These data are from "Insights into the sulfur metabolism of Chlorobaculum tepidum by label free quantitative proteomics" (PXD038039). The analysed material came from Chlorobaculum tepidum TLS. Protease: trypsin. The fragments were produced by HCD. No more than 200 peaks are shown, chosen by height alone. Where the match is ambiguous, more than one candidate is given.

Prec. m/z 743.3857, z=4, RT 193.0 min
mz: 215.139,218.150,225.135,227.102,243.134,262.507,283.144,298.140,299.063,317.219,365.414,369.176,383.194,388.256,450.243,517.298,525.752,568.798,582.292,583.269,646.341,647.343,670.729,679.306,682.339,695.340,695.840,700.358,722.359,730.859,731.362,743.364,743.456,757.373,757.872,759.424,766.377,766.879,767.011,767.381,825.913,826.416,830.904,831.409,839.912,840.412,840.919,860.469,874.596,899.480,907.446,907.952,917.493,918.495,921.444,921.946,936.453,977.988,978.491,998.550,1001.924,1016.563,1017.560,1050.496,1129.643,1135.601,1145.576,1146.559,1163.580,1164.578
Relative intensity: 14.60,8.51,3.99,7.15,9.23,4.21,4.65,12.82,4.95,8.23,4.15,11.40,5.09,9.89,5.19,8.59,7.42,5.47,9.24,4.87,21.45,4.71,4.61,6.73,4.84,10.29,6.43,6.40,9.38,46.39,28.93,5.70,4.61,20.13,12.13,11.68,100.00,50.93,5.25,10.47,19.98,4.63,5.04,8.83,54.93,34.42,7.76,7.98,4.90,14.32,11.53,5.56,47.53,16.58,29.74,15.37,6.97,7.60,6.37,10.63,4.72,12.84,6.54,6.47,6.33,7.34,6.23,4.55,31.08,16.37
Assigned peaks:
mz,ion
218.150,y2
317.219,y3
388.256,y4
517.298,y5
646.341,y6
759.424,y7
860.469,y8
917.493,y9
1016.563,y10
1129.643,y11
243.134,b2
936.453,b8
1050.496,b9
525.752,b9(2+)
1163.580,b10
582.292,b10(2+)
695.340,b12(2+)
730.859,b13(2+)
766.377,b14(2+)
839.912,b15(2+)
921.444,b16(2+)
977.988,b17(2+)
899.480,y9-H2O
450.243,y9-H2O(2+)
998.550,y10-H2O
1145.576,b10-H2O
1146.559,b10-NH3
757.373,b14-H2O(2+)
830.904,b15-H2O(2+)
215.139,a2
227.102,internal PE
298.140,internal PEA
369.176,internal PEAA
679.306,internal PEAAFY
647.343,y6+i
695.840,b12(2+)+i
731.362,b13(2+)+i
757.872,b14-H2O(2+)+i
766.879,b14(2+)+i
767.381,b14(2+)+2i
831.409,b15-H2O(2+)+i
840.412,b15(2+)+i
840.919,b15(2+)+2i
918.495,y9+i
921.946,b16(2+)+i
978.491,b17(2+)+i
1017.560,y10+i
1164.578,b10+i
Proposed peptide: EIIDGRHDNLPEAAFYLVGTIEEAVAK
Posterior probability: 0.99
Lower-ranked matches: none close
Formula: C133H208N34O43
Share of listed intensity explained: 86%
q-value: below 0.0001
Organism: Chlorobaculum tepidum
Measured neutral mass: 2969.514 Da
Stretches of unproven order: E1-I2, I3-D8, P11-E12, A26-K27